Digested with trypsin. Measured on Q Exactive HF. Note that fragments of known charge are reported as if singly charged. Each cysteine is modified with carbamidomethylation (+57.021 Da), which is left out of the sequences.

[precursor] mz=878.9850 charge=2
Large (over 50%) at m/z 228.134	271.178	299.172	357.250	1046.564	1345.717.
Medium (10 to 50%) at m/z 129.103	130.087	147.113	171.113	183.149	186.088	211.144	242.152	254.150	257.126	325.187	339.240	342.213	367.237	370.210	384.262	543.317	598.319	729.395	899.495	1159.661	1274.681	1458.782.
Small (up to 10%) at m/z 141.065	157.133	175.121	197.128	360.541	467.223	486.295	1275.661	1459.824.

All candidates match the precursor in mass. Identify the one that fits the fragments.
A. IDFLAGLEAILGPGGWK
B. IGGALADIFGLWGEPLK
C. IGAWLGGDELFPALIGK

Chosen: B (IGGALADIFGLWGEPLK). Looking at matched b and y ions, we get 1 for A, 14 for B and 3 for C.

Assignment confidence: confident, 99%
Annotated peaks: [(357.250, "y3"), (299.172, "b4"), (271.178, "a4"), (228.134, "b3"), (1046.564, "y9"), (1345.717, "y12"), (729.395, "y6"), (899.495, "y8"), (147.113, "y1"), (171.113, "b2"), (543.317, "y5"), (1274.681, "y11"), (186.088, "GGA internal"), (183.149, "PL-CO internal"), (598.319, "b7"), (129.103, "y1-H2O"), (1159.661, "y10"), (339.240, "y3-H2O"), (211.144, "PL internal"), (130.087, "y1-NH3"), (242.152, "GAL internal"), (486.295, "y4")]